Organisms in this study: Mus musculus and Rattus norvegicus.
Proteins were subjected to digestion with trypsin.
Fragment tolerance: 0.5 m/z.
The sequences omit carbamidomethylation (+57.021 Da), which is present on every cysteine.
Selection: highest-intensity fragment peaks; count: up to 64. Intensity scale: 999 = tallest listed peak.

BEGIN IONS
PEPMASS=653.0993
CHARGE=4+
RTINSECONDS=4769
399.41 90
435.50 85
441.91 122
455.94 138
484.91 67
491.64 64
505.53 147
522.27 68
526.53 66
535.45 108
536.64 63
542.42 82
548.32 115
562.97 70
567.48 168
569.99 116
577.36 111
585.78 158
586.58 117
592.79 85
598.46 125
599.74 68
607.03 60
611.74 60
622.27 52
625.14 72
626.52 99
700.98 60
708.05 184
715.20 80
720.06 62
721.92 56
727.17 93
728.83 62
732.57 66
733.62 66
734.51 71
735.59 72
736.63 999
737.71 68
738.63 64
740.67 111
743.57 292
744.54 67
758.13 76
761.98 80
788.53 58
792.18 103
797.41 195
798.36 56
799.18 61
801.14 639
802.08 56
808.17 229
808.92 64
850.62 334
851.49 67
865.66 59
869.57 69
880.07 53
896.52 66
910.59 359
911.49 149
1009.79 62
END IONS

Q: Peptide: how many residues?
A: Residues: 24.

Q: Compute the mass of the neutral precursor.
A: Evaluating 4 × (m/z − 1.00728) gives 2608.368 Da.

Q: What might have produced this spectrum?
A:
* VIHENFGIVEGLMTTVHAITATQK: high, 99%

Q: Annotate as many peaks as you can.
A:
399.41	b7^2
435.50	y8^2
455.94	b8^2
505.53	b9^2
535.45	y10^2
548.32	y5
567.48	y16^3
569.99	b10^2
598.46	b11^2
708.05	y13^2
732.57	y7
736.63	y14^2
761.98	b14-18^2
792.18	y15-18^2
797.41	b7
798.36	b7 M+1
801.14	y15^2
850.62	y16^2
869.57	y8
910.59	b8
911.49	b8 M+1